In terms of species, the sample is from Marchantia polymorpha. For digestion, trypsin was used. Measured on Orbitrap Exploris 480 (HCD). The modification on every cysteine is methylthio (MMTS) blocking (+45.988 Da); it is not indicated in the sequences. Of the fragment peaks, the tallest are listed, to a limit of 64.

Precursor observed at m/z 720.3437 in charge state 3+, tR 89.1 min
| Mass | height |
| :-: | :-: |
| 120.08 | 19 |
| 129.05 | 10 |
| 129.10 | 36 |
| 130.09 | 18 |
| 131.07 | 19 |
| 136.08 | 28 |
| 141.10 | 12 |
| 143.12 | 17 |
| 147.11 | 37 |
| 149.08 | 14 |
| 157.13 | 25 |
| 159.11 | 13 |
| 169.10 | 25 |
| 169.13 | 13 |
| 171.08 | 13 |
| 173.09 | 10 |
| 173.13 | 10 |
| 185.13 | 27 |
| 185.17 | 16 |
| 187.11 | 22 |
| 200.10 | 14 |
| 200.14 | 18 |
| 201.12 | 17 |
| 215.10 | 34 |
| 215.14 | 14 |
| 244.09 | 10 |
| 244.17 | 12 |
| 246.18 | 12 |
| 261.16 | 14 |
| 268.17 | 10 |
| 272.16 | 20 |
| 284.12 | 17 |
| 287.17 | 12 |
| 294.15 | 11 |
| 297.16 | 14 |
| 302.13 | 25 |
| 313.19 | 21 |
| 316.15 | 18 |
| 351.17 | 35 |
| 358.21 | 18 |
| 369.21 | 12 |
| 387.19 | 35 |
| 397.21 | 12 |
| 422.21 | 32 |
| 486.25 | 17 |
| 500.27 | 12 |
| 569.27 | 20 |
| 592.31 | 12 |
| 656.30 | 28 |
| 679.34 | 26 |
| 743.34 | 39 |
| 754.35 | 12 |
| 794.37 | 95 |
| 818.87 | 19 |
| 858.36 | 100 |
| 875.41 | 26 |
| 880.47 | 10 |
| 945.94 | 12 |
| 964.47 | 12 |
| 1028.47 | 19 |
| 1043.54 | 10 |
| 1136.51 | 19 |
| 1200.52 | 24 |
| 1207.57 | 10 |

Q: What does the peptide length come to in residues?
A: Peptide length = 22 residues.

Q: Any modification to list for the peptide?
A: Reportable modification: yes; oxidation on M21.

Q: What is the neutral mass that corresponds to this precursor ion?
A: A neutral mass of 2158.009 Da follows from (m/z − 1.00728) × 3.

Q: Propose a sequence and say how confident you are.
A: VDSLALTSTAGDGIDSSFAGM(ox)K (confidence 0.99)

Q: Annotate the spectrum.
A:
120.08: F immonium
129.10: y1-H2O+
130.09: y1-NH3+
147.11: y1+
187.11: a2+
215.10: b2+
244.09: int AGD
272.16: int SLA
284.12: b3-H2O+
287.17: y3-CH4SO+
294.15: y2+
302.13: b3+
316.15: int DSL
351.17: y3+
358.21: y4-CH4SO+
387.19: int DSLA
397.21: b4-H2O+
422.21: y4+
486.25: b5+
569.27: y5+
592.31: y6-CH4SO+
656.30: y6+
679.34: y7-CH4SO+
743.34: y7+
794.37: y8-CH4SO+
858.36: y8+
964.47: y10-CH4SO+
1028.47: y10+
1136.51: y12-CH4SO+
1200.52: y12+

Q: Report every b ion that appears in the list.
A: b2, b3 and b5.

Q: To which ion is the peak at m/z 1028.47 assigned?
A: Ion: y10+. m/z: 1028.47. Corresponds to the last 10 residues (GIDSSFAGMK), charge 1+.

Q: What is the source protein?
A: Eukaryotic translation initiation factor 2 subunit beta (AXG93_1024s1010, A0A176VPK6), residues 54 to 75.

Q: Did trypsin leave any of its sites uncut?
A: Missed cleavages: none.